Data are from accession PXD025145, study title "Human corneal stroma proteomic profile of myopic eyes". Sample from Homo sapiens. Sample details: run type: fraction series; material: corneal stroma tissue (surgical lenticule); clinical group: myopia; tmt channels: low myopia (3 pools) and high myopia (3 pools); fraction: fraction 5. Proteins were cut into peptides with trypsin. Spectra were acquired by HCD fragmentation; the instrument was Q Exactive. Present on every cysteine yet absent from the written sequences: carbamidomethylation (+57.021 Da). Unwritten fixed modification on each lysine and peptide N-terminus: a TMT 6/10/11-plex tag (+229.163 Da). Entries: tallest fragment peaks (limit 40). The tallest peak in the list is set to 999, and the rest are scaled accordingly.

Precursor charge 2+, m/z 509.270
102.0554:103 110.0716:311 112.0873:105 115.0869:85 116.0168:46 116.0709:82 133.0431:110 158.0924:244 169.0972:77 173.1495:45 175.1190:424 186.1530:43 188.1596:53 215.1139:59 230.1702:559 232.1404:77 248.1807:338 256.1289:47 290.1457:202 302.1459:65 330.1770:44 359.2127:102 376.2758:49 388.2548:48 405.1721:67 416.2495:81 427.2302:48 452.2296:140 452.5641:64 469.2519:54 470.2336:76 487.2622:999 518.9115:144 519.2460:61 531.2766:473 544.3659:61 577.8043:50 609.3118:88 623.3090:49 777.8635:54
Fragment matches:
| m/z | ion |
|---|---|
| 175.1190 | y_1 |
| 232.1404 | y_2 |
| 487.2622 | y_5 |
| 416.2495 | b_1 |
| 531.2766 | b_2 |
| 158.0924 | y_1-NH3 |
| 215.1139 | y_2-NH3 |
| 302.1459 | y_3-NH3 |
| 469.2519 | y_5-H2O |
| 470.2336 | y_5-NH3 |
| 388.2548 | a_1 |
| 169.0972 | internal PA |
| 256.1289 | internal PAS |
| 112.0873 | R-NH3 immonium |
| 230.1702 | whole tag |
Possible peptides:
1. WDPASGR (95%)
Calculated mass: 1016.5242 Da; Share of listed intensity explained: 58%; Bond coverage: 4 of 6; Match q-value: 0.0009; Protein match: Collagen alpha-1(XII) chain (COL12A1, Q99715); Observed mass: 1016.525 Da